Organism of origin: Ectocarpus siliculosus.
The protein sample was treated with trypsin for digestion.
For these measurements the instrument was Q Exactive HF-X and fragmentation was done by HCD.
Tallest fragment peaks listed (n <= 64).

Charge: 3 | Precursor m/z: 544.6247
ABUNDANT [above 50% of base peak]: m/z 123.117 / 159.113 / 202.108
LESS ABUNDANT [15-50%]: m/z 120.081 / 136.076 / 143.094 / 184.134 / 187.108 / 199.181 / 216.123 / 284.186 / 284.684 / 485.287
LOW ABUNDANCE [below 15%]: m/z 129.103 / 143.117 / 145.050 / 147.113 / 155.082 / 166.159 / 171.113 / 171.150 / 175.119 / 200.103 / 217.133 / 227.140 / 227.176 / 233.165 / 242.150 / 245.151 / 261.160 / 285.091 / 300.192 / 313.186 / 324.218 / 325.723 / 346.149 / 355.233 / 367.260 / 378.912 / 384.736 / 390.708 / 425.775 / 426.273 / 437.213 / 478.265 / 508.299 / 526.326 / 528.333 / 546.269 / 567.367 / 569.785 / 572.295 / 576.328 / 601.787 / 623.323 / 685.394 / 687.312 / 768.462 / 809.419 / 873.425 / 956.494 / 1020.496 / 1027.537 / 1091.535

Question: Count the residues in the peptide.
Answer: Length: 14 residues.

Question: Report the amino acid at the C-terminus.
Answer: R = arginine.

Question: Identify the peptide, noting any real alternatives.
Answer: {"SVLLQAFSVDHIM(ox)R": "99%"}

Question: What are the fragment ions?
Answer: 120.081 immonium F, 159.113 a2, 175.119 y1, 187.108 b2, 300.192 b3, 313.186 internal-LQA, 355.233 internal-LLQ, 426.273 internal-LLQA, 437.213 y7++, 508.299 y4-CH4SO, 546.269 y9++, 572.295 y4, 601.787 y10-NH3++, 623.323 y5-CH4SO, 873.425 y7, 956.494 y8-CH4SO, 1020.496 y8, 1027.537 y9-CH4SO, 1091.535 y9

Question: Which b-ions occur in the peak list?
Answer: b2 and b3.